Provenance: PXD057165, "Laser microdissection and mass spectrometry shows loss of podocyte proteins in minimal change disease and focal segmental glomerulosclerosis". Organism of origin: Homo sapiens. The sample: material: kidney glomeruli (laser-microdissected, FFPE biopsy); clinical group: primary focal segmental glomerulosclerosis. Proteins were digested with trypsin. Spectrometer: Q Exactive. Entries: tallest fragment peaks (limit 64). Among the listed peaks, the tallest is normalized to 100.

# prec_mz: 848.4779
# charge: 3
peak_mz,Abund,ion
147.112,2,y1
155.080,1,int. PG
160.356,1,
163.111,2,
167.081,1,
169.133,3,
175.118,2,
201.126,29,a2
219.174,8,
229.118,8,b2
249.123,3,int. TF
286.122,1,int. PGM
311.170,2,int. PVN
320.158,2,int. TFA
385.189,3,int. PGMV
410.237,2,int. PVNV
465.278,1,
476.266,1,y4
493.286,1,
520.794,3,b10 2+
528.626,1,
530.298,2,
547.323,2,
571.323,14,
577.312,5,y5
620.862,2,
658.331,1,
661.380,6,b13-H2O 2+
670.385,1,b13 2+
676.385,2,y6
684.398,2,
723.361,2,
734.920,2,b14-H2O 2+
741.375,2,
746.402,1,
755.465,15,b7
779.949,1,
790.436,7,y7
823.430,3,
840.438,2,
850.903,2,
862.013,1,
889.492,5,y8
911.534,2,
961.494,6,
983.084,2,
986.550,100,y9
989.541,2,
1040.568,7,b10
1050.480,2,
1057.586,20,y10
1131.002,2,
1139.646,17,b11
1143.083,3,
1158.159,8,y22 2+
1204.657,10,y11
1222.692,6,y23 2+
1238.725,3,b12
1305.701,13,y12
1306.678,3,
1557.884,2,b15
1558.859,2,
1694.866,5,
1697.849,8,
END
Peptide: VETGVLK(me2)PGMVVTFAPVNVTTEVK
Posterior probability: 0.80
Competing matches: nothing close
Precursor neutral mass: 2542.412 Da